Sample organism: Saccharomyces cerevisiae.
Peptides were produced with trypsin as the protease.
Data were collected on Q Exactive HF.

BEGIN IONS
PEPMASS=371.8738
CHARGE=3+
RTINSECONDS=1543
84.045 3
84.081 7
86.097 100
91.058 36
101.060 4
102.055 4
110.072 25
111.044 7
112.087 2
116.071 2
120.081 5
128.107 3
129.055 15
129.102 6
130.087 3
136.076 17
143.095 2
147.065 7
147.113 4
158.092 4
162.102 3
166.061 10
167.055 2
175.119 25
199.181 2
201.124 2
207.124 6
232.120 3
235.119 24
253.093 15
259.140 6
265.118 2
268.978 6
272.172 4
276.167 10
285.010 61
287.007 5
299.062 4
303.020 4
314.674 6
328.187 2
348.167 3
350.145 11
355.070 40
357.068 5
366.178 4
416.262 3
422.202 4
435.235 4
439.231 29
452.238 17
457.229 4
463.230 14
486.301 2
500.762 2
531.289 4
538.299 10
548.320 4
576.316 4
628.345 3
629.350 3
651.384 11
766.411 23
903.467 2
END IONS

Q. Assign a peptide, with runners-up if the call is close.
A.
1. IPHDIVYTR - 99%

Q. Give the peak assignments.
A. L/I immonium (86.097), H immonium (110.072), R-NH3 immonium (112.087), Y immonium (136.076), y_1-NH3 (158.092), y_1 (175.119), internal PH-CO (207.124), b_4^2 (232.120), internal PH (235.119), internal HD (253.093), y_2-NH3 (259.140), internal YT (265.118), y_2 (276.167), internal DIV (328.187), internal PHD (350.145), internal HDI (366.178), y_3-NH3 (422.202), a_4 (435.235), y_3 (439.231), y_7^2 (452.238), b_4 (463.230), y_8^2 (500.762), y_4 (538.299), a_5 (548.320), b_5 (576.316), y_5 (651.384), y_6 (766.411), y_7 (903.467)

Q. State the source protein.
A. MAP-homologous protein 1 (MHP1, P43638), residues 636 to 644.

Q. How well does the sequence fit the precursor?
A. Computed m/z 371.8732, giving +1.5 ppm error.